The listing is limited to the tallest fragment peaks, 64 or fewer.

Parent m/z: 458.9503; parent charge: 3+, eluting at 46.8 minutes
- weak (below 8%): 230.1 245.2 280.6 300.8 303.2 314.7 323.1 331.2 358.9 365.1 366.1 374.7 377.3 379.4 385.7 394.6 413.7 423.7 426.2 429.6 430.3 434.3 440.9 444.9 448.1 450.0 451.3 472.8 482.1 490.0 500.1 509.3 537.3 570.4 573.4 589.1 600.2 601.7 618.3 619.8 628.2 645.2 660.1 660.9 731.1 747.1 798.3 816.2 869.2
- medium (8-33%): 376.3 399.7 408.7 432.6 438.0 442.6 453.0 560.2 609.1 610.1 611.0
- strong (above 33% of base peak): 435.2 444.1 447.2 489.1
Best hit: [TMT6plex]-RLEEEIK[TMT6plex]
Probability: 80%
Other possibilities: none in contention
Neutral mass: 1373.829 Da
Ion assignments: 489.1 = y2+ | 435.2 = b5-H2O++ or b5-NH3++ | 444.1 = b5++ | 453.0 = parent-H2O+++ | 376.3 = y1+ | 379.4 = b4++ | 490.0 = y2+ M+1 | 618.3 = y3+ | 377.3 = y1+ M+1

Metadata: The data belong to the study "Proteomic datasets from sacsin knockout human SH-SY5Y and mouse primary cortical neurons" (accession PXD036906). Sample from Mus musculus. Cleaved with trypsin. Fragmentation was done with CID. Fragment m/z values are accurate only to about 0.5.